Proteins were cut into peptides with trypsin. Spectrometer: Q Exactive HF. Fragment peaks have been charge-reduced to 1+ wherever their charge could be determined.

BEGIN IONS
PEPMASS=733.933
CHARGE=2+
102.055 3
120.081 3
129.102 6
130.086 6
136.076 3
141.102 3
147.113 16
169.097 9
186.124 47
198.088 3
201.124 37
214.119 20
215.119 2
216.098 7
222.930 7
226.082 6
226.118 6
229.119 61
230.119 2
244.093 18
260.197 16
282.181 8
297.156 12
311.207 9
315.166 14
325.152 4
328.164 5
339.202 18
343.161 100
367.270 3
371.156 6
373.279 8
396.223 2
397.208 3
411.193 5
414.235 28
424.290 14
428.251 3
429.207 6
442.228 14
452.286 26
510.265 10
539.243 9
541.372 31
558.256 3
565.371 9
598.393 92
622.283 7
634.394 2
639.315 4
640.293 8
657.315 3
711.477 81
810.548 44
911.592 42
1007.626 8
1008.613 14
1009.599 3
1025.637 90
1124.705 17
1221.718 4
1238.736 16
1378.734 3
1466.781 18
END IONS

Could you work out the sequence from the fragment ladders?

Precursor m/z = 733.933, charge = 2+, neutral mass = 1465.851 Da.

The y ions, taken from the C-terminus, build up from water plus a proton (19.018):
y1 147.113: +128.095 = K
y2 260.197: +113.084 = L/I
y3 373.279: +113.082 = L/I
y5 541.372: +168.093 = a gap consistent with A + P
y6 598.393: +57.021 = G
y7 711.477: +113.084 = L/I
y8 810.548: +99.071 = V
y9 911.592: +101.044 = T
y10 1025.637: +114.045 = N
y11 1124.705: +99.068 = V
Going from the last y ion to the whole peptide (MH+): 342.15 = an unresolved gap

Start at 1.007 (a proton) and follow the b series from the N-terminus:
b2 229.119: +228.112 = a gap consistent with D + L/I, or E + V, or M + P
b3 343.161: +114.042 = N
b4 442.228: +99.067 = V
b6 657.315: +215.087 = a gap consistent with N + T, or Q + S

These steps get as far as {228.112}NVNTVLG{168.093}LLK, leaving the gaps open. I and L are not distinguished.

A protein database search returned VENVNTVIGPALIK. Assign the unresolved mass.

- VE: calculated 228.111, observed 228.112
- PA: calculated 168.090, observed 168.093
Calculated mass 1465.850 Da; observed 1465.851 Da.

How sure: secure
Interpreted peaks:
- 343.161: b_3+
- 598.393: y_6+
- 1025.637: y_10+
- 711.477: y_7+
- 229.119: b_2+
- 186.124: int(NV-CO)
- 810.548: y_8+
- 911.592: y_9+
- 201.124: a_2+
- 541.372: y_5+
- 414.235: a_4+
- 214.119: int(NV)
- 244.093: int(EN)
- 339.202: int(IGPA)
- 1124.705: y_11+
- 260.197: y_2+
- 147.113: y_1+
- 1008.613: y_10-NH3+
- 442.228: b_4+
- 315.166: a_3+
- 169.097: int(PA)
- 539.243: b_5-NH3+
- 373.279: y_3+
- 282.181: int(PAL)
- 1007.626: y_10-H2O+
- 640.293: b_6-NH3+
- 216.098: int(NT)
- 429.207: int(NVNT)
- 130.086: y_1-NH3+
- 129.102: y_1-H2O+
- 226.118: int(GPA)
- 226.082: int(EN-H2O)
- 328.164: int(NVN)
- 1221.718: y_12-NH3+
- 639.315: b_6-H2O+
- 325.152: b_3-H2O+
- 198.088: int(NT-H2O)
- 657.315: b_6+
- 102.055: imm. E
- 428.251: int(NTVI)
- 141.102: int(PA-CO)